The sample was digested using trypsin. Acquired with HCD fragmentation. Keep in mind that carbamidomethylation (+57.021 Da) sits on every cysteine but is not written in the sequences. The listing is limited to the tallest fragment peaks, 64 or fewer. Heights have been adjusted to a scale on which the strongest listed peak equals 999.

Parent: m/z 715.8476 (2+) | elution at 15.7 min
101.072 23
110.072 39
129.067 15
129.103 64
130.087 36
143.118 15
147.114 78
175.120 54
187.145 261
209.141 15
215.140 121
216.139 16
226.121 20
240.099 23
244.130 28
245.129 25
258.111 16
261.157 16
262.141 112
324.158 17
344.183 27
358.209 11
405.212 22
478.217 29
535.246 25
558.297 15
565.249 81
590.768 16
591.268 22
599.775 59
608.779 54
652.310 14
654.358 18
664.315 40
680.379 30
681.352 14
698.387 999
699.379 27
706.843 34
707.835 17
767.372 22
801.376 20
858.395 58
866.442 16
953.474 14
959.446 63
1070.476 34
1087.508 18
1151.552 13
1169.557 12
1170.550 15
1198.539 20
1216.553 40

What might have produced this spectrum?
TLEQTGHVSSEN[Deamidated]K (confidence 99%)

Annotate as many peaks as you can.
mz,ion
147.114,y_1
262.141,y_2
478.217,y_4
565.249,y_5
664.315,y_6
801.376,y_7
858.395,y_8
959.446,y_9
1087.508,y_10
1216.553,y_11
608.779,y_11(2+)
215.140,b_2
344.183,b_3
767.372,b_7
866.442,b_8
953.474,b_9
1169.557,b_11
129.103,y_1-H2O
130.087,y_1-NH3
244.130,y_2-H2O
1070.476,y_10-NH3
535.246,y_10-H2O(2+)
1198.539,y_11-H2O
599.775,y_11-H2O(2+)
187.145,a_2
706.843,precursor-H2O(2+)
240.099,internal EQ-H2O
258.111,internal EQ
101.072,imm. Q
110.072,imm. H
1170.550,b_11 M+1

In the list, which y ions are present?
y1, y2, y4, y5, y6, y7, y8, y9, y10 and y11.